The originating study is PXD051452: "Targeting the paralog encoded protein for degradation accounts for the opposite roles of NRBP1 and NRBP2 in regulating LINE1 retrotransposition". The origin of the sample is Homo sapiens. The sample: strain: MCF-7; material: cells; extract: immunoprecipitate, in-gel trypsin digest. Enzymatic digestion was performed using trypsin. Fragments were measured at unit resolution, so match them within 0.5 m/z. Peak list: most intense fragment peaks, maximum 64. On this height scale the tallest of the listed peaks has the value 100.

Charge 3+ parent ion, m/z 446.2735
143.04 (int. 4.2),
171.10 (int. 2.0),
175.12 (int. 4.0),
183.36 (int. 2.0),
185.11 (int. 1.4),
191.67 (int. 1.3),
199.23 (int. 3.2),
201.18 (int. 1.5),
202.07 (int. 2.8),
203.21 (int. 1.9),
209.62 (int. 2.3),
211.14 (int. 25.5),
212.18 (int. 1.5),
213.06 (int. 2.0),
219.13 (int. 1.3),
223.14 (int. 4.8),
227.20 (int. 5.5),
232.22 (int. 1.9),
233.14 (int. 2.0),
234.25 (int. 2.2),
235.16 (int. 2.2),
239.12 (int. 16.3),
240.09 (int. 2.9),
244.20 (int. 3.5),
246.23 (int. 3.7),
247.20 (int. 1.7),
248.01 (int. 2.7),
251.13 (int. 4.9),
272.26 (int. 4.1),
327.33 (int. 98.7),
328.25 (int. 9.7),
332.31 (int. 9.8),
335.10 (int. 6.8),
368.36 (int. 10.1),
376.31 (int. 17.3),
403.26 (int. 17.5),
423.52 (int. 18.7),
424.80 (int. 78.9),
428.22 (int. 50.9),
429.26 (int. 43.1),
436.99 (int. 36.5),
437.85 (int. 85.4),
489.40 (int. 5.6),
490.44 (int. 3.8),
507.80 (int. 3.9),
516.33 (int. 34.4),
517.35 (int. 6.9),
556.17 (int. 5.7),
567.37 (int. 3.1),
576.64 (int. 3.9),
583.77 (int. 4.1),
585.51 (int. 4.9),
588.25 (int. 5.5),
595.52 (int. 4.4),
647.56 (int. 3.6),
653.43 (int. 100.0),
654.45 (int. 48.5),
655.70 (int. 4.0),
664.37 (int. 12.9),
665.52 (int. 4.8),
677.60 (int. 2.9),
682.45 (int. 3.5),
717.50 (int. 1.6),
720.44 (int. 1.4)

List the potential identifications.
AVRISQPLLSPR
How sure: 0.90
Other candidates: none close

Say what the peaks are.
327.33 is b3, 664.37 is y6-18, 585.51 is y5, 665.52 is y6-18 iso1, 143.04 is a2, 272.26 is y2, 175.12 is y1, 682.45 is y6, 567.37 is y5-18

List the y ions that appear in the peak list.
y1, y2, y5 and y6.

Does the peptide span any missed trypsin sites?
1 missed, following R3.

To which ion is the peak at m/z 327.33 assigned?
m/z 327.33 corresponds to b3, i.e. the first 3 residues (AVR), charge 1+.